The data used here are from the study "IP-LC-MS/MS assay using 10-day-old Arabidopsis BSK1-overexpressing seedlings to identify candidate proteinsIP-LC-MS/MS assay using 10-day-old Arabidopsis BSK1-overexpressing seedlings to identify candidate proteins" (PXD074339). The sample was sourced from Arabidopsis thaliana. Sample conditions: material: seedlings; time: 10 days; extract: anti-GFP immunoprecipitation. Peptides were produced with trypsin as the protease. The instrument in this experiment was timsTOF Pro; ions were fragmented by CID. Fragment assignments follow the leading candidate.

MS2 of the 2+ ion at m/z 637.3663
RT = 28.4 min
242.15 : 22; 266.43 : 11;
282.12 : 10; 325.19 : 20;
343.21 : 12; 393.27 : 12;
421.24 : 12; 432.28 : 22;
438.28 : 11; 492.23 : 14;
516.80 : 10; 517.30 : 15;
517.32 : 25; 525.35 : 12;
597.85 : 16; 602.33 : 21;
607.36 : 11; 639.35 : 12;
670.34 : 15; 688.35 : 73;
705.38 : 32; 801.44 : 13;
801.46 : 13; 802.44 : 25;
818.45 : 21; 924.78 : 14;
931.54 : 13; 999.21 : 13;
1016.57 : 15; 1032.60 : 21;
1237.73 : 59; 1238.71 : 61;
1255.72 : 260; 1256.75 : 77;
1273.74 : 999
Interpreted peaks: 688.35 [y6-NH3], 705.38 [y6], 432.28 [y3], 242.15 [b2], 818.45 [y7], 1032.60 [y9], 325.19 [b3-H2O], 801.44 [y7-NH3], 931.54 [y8], 438.28 [b4-H2O], 516.80 [y9^2]
Possible peptides:
  QLTLLGSETRR, 0.90
Mods: none
Chemical formula: C53H96N18O18
Explained intensity: 13%
Backbone bonds with an ion: 5 of 10
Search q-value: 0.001
Measured neutral mass: 1272.718 Da
Stretches of unproven order: Q1-L2, G6-E8, T9-R11